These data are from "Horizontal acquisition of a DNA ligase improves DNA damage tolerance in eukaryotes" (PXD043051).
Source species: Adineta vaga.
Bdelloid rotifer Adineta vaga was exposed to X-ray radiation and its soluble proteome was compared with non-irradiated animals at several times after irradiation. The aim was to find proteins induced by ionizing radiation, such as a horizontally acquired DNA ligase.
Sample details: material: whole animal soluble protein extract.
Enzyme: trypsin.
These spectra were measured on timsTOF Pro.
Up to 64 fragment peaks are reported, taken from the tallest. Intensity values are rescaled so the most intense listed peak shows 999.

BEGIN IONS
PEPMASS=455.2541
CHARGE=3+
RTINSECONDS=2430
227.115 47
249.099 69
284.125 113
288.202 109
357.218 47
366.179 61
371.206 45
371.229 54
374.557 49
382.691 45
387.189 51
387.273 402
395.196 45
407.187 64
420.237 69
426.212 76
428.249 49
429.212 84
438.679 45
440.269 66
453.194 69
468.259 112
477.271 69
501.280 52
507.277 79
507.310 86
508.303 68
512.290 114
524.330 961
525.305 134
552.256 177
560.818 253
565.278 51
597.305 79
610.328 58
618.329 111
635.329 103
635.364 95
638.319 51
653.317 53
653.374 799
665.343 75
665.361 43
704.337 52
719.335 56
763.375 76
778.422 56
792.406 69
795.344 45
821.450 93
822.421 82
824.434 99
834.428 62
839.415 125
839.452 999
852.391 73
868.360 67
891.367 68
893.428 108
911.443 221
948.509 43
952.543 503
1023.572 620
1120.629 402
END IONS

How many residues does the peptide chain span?
11 amino acid residues.

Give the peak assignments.
288.202 is y2 +LR, 387.273 is y3 +V, 524.330 is y4 +H, 653.374 is y5 +E, 839.452 is y6 +W, 420.237 is y6++, 952.543 is y7 +L, 1023.572 is y8 +A, 512.290 is y8++, 1120.629 is y9 +P, 560.818 is y9++, 618.329 is y10++ +D, 525.305 is b5, 507.310 is y4-NH3, 635.364 is y5-H2O, 821.450 is y6-H2O, 468.259 is y7-NH3++, 395.196 is b4-NH3, 822.421 is b7-H2O, 284.125 is internal DPA, 366.179 is internal EHV, 371.206 is internal ALW, 429.212 is internal LWE, 552.256 is internal WEHV, 597.305 is internal PALWE

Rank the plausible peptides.
  KDPALWEHVLR 99%

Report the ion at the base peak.
The signal at m/z 839.452 is annotated y6: the last 6 residues (WEHVLR), charge 1+.

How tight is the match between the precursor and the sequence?
The calculated value is m/z 455.2542, and the resulting error is -0.3 ppm.

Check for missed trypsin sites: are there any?
Total missed: 1 (after K1).